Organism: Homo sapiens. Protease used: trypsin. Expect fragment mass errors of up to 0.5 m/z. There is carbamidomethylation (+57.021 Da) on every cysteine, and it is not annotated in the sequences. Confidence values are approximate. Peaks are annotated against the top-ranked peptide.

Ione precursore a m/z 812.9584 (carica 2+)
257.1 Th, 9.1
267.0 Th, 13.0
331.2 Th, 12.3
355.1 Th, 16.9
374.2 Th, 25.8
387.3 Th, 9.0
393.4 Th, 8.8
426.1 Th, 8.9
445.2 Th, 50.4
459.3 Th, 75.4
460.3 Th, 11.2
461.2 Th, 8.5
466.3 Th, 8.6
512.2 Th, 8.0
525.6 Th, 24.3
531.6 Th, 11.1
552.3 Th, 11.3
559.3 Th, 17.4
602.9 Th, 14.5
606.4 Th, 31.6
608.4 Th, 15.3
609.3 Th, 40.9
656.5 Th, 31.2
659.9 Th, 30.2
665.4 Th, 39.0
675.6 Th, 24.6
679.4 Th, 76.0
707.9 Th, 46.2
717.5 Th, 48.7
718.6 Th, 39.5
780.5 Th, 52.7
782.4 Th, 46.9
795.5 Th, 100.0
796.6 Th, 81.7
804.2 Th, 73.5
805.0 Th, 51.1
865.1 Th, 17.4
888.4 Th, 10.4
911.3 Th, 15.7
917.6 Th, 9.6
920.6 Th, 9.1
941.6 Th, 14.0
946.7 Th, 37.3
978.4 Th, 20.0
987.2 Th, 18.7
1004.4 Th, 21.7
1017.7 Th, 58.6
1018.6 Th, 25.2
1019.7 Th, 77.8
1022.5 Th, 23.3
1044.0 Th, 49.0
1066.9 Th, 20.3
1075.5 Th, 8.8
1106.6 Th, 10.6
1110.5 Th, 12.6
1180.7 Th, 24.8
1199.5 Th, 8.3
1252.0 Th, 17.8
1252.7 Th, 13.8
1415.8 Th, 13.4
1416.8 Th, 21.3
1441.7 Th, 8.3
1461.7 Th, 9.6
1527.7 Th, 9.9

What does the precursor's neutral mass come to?
The value is 1623.902 Da, the product of (m/z − 1.00728) and 2.

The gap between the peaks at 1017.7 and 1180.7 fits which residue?
The peaks are 163.0 apart, matching tyrosine (Y) with residue mass 163.1.

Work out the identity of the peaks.
b9+ 1019.7; b6+ 679.4; y4+ 459.3; precursor-H2O++ 804.2; y9+ 1017.7; b4+ 445.2; y12++ 707.9; y8+ 946.7; y5+ 606.4; b3+ 374.2; y9+ iso1 1018.6; y10+ 1180.7; y11+ 1252.0; b5+ 608.4; y4+ iso1 460.3; y13+ 1527.7; b13-NH3+ 1461.7; y2-H2O+ 257.1; b8+ 920.6

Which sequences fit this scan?
[Delta:H(2)C(2)]-AIYAYALQVFPSKK (0.90)

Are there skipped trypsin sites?
Number missed: 1, directly after K13.